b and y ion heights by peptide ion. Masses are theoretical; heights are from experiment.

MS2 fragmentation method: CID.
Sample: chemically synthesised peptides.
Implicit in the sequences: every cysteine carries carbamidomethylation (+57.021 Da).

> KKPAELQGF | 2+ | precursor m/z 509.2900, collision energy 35
166.086; 15 = y1
223.108; 23 = y2
257.197; 22 = b2
334.211; 11 = b6^2
351.166; 11 = y3
354.250; 3 = b3
398.240; 37 = b7^2
425.287; 10 = b4
426.751; 50 = b8^2
445.243; 4 = y8^2
464.250; 18 = y4
554.330; 23 = b5
593.293; 5 = y5
664.330; 4 = y6
667.414; 25 = b6
761.383; 100 = y7
795.472; 42 = b7
852.494; 8 = b8
889.478; 15 = y8

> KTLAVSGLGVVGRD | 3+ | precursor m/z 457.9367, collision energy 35
223.622; 6 = y4^2
273.156; 3 = y5^2
290.146; 2 = y2
301.666; 5 = y6^2
343.234; 1 = b3
347.167; 51 = y3
358.208; 1 = y7^2
385.742; 8 = b8^2
386.719; 6 = y8^2
414.271; 27 = b4
430.235; 9 = y9^2
446.236; 47 = y4
463.787; 11 = b10^2
513.340; 100 = b5
515.288; 2 = y11^2
541.832; 5 = b12^2
545.304; 7 = y5
571.830; 1 = y12^2
600.372; 3 = b6
602.326; 16 = y6
619.883; 35 = b13^2
622.354; 1 = y13^2
657.393; 6 = b7
770.477; 6 = b8
827.499; 11 = b9
926.567; 9 = b10

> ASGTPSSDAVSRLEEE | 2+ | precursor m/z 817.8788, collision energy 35
277.103; 6 = y2
317.146; 11 = b4
406.146; 4 = y3
501.230; 3 = b6
519.230; 8 = y4
558.768; 3 = b12^2
588.262; 2 = b7
615.310; 7 = b13^2
659.810; 100 = y12^2
675.331; 19 = y5
679.831; 24 = b14^2
703.289; 7 = b8
710.334; 8 = y13^2
738.844; 12 = y14^2
744.352; 74 = b15^2
762.363; 56 = y6
774.326; 5 = b9
782.360; 5 = y15^2
861.431; 19 = y7
873.395; 9 = b10
932.468; 22 = y8
960.427; 3 = b11
1047.495; 15 = y9
1116.528; 22 = b12
1134.527; 17 = y10
1221.559; 9 = y11
1229.612; 22 = b13
1318.612; 99 = y12
1358.655; 33 = b14

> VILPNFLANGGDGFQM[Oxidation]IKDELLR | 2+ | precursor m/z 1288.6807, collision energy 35
530.330; 13 = y4
645.357; 10 = y5
684.408; 6 = b6
773.452; 10 = y6
797.492; 6 = b7
868.529; 6 = b8
886.536; 19 = y7
982.572; 6 = b9
1020.515; 3 = y18^2
1033.571; 6 = y8
1126.062; 100 = y20^2
1161.630; 6 = y9
1182.604; 39 = y21^2
1211.642; 19 = b12
1239.146; 10 = y22^2
1365.719; 55 = y11
1480.746; 6 = y12
1537.768; 6 = y13
1594.789; 16 = y14
1708.832; 13 = y15
1779.869; 16 = y16
1892.953; 6 = y17

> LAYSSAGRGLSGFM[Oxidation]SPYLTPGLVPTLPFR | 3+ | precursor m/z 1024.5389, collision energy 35
403.711; 1 = b8^2
419.240; 7 = y3
471.792; 2 = y8^2
532.324; 3 = y4
548.829; 10 = y10^2
593.293; 2 = b6
599.353; 6 = y11^2
633.372; 1 = y5
634.325; 3 = b13^2
655.895; 2 = y12^2
707.843; 2 = b14^2
730.425; 72 = y6
737.427; 3 = y13^2
751.359; 8 = b15^2
785.953; 6 = y14^2
799.885; 1 = b16^2
806.416; 6 = b8
829.493; 29 = y7
863.437; 7 = b9
881.417; 17 = b17^2
902.987; 6 = y16^2
937.959; 44 = b18^2
942.577; 9 = y8
976.521; 16 = b10
988.483; 100 = b19^2
999.599; 12 = y9
1037.009; 1 = b20^2
1048.548; 4 = y19^2
1063.553; 10 = b11
1065.520; 9 = b21^2
1096.651; 100 = y10
1105.090; 4 = y20^2
1120.575; 8 = b12
1122.062; 23 = b22^2
1133.601; 4 = y21^2
1171.596; 52 = b23^2
1197.699; 33 = y11
1211.651; 2 = y22^2
1220.122; 5 = b24^2
1240.162; 5 = y23^2
1267.643; 11 = b13
1270.646; 2 = b25^2
1275.681; 7 = y24^2
1310.783; 11 = y12
1319.197; 10 = y25^2
1327.188; 10 = b26^2
1414.678; 6 = b14
1444.244; 3 = y27^2
1449.249; 2 = b28^2
1501.710; 6 = b15
1570.899; 5 = y14
1657.931; 2 = y15
1874.911; 3 = b18
1975.958; 3 = b19

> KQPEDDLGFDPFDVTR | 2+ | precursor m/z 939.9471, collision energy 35
375.235; 7 = y3
490.262; 2 = y4
598.283; 6 = b5
713.310; 8 = b6
734.383; 100 = y6
811.870; 23 = y14^2
826.394; 4 = b7
849.410; 12 = y7
875.900; 7 = y15^2
883.416; 2 = b8
996.479; 6 = y8
1030.484; 4 = b9
1053.500; 22 = y9
1145.511; 53 = b10
1166.584; 19 = y10
1281.611; 14 = y11
1396.638; 5 = y12
1504.659; 5 = b13
1622.733; 43 = y14

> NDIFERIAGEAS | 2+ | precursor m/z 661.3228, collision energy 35
230.077; 4 = b2
306.130; 2 = y3
343.161; 17 = b3
363.151; 18 = y4
434.188; 9 = y5
480.251; 3 = b8^2
490.230; 4 = b4
508.762; 3 = b9^2
547.272; 7 = y6
573.283; 69 = b10^2
604.301; 2 = y11^2
608.801; 100 = b11^2
619.272; 4 = b5
703.373; 6 = y7
775.373; 6 = b6
832.416; 8 = y8
888.457; 19 = b7
959.495; 76 = b8
979.484; 25 = y9
1016.516; 8 = b9
1092.568; 4 = y10
1145.559; 26 = b10

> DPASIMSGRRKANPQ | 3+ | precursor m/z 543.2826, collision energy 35
213.087; 9 = b2
244.129; 20 = y2
284.124; 14 = b3
357.206; 9 = y6^2
371.156; 6 = b4
429.209; 17 = y4
435.257; 6 = y7^2
458.221; 6 = b9^2
463.768; 9 = y8^2
484.240; 6 = b5
507.284; 11 = y9^2
536.272; 17 = b10^2
572.804; 26 = y10^2
600.319; 9 = b11^2
615.281; 6 = b6
629.346; 37 = y11^2
635.838; 17 = b12^2
672.862; 63 = y12^2
692.859; 60 = b13^2
708.380; 100 = y13^2
713.405; 6 = y6
741.386; 20 = b14^2
756.907; 11 = y14^2

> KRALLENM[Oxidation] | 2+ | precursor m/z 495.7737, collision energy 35
166.053; 25 = y1
280.096; 50 = y2
285.203; 12 = b2
356.240; 8 = b3
409.139; 12 = y3
413.251; 35 = b7^2
469.325; 38 = b4
522.223; 12 = y4
582.409; 62 = b5
635.307; 2 = y5
706.344; 8 = y6
711.451; 100 = b6
825.494; 48 = b7
862.445; 10 = y7